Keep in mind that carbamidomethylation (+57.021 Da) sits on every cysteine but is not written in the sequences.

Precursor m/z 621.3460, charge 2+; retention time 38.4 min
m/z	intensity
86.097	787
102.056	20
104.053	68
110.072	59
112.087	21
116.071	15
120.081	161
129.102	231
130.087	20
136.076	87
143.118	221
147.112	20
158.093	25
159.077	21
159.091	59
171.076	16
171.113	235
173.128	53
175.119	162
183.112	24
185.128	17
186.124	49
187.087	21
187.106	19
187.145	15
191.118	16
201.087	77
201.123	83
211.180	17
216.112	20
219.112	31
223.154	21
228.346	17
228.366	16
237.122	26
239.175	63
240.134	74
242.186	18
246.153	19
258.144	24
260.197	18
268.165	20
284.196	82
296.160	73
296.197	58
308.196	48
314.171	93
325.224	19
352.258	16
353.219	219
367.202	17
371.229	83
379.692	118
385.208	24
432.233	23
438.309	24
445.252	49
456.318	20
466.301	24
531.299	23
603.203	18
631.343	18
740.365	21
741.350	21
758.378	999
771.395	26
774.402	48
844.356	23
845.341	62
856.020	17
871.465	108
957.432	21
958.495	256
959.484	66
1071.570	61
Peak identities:
m/z 86.10: Imm-L/I
m/z 102.06: Imm-E
m/z 112.09: Imm-R-NH3
m/z 143.12: a2
m/z 158.09: y1-NH3
m/z 171.11: b2
m/z 173.13: internal LS-CO
m/z 175.12: y1
m/z 183.11: internal LS-H2O
m/z 201.12: internal LS
m/z 246.15: y2
m/z 284.20: b3
m/z 353.22: b4-H2O
m/z 371.23: b4
m/z 379.69: y7++
m/z 385.21: internal SLPS
m/z 445.25: y4
m/z 466.30: b5-H2O
m/z 740.37: y7-H2O
m/z 741.35: y7-NH3
m/z 758.38: y7
m/z 871.47: y8
m/z 958.50: y9
m/z 1071.57: y10
Matches: {"GILSLPSEQAAR": "99%"}
Modified residues: none | Formula: C53H92N16O18 | Theoretical neutral mass: 1240.6776 Da | Precursor error: -0.1 ppm | Share of listed intensity explained: 64% | Bond coverage: 7 of 11 | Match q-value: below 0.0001 | From protein: DUF2059 domain-containing protein (CCNA_02944, A0A0H3CB21) | Species: Caulobacter vibrioides

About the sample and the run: Biological source: Caulobacter vibrioides. Recorded for this sample: strain: NA1000 derivative; material: cells; extract: anti-FLAG co-immunoprecipitation after formaldehyde crosslinking. The proteins were cleaved with trypsin. Mass spectrometer: Q Exactive Plus. Fragmentation method: HCD.